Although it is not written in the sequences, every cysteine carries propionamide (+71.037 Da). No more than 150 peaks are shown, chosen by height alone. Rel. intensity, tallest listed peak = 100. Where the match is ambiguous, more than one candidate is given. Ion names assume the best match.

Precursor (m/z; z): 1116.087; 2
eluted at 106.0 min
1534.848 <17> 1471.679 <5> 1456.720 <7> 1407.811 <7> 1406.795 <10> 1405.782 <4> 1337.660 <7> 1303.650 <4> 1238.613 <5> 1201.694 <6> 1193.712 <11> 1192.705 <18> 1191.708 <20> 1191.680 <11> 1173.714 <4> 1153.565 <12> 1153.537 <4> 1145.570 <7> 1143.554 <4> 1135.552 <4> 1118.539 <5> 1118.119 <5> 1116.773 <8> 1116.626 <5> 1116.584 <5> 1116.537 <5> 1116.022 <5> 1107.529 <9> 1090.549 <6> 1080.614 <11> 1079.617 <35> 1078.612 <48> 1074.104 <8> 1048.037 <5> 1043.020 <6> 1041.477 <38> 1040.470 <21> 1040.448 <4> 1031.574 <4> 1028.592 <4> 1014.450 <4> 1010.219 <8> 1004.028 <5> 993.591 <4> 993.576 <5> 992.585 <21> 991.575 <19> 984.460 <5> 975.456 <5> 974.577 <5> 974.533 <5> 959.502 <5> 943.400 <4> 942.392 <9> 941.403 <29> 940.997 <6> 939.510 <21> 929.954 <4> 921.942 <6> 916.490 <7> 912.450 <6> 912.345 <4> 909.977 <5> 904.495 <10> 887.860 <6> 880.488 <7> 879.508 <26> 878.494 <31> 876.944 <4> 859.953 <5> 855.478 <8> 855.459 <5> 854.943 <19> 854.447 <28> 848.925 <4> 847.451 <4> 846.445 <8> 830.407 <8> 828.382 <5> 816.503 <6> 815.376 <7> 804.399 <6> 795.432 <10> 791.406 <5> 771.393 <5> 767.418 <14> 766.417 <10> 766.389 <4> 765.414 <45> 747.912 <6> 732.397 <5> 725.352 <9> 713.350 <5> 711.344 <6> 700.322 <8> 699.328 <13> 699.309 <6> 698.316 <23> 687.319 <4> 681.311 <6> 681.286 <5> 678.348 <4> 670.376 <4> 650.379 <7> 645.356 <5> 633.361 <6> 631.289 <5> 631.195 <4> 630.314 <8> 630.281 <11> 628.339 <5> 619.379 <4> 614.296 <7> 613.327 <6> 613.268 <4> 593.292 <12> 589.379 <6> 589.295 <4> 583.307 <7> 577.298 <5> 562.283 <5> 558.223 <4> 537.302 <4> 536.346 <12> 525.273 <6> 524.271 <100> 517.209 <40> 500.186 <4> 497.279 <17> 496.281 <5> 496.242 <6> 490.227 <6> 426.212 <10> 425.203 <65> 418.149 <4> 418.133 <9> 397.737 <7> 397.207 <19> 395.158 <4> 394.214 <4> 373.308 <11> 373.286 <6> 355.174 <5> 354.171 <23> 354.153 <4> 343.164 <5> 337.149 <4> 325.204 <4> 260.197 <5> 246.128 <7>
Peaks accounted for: 260.197 y2, 373.286 y3, 536.346 y4, 650.379 y5, 765.414 y6, 878.494 y7, 991.575 y8, 1078.612 y9, 1191.708 y10, 1405.782 y12, 767.418 y13^2, 854.447 y14^2, 939.510 y16^2, 1004.028 y17^2, 354.171 b3, 425.203 b4, 524.271 b5, 698.316 b6, 941.403 b8, 1040.470 b9, 1153.565 b10, 633.361 y5-NH3, 1135.552 b10-H2O, 397.207 a4, 517.209 internal-VCQD, 355.174 b3 M+1, 525.273 b5 M+1, 766.417 y6 M+1, 854.943 y14^2 M+1, 992.585 y8 M+1, 993.591 y8 M+2, 1079.617 y9 M+1, 1080.614 y9 M+2, 1192.705 y10 M+1, 1193.712 y10 M+2
Sequence: [Glu->pyro-Glu]-ELEAVCQDVLSLLDNYLIK
Certainty: more likely than not, 75%
Measured neutral mass: 2230.159 Da

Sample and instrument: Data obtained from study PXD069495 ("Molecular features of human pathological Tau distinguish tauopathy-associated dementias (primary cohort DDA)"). The sample was obtained from Homo sapiens. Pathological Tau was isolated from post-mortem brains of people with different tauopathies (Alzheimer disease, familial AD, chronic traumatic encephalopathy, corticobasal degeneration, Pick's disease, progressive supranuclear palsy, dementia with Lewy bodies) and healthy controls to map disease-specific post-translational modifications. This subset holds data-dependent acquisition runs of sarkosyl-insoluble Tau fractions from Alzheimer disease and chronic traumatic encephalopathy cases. Sample conditions: material: cerebral cortex; clinical group: chronic traumatic encephalopathy; extract: sarkosyl-insoluble fraction. Protease: trypsin. Mass spectrometer used: timsTOF Pro.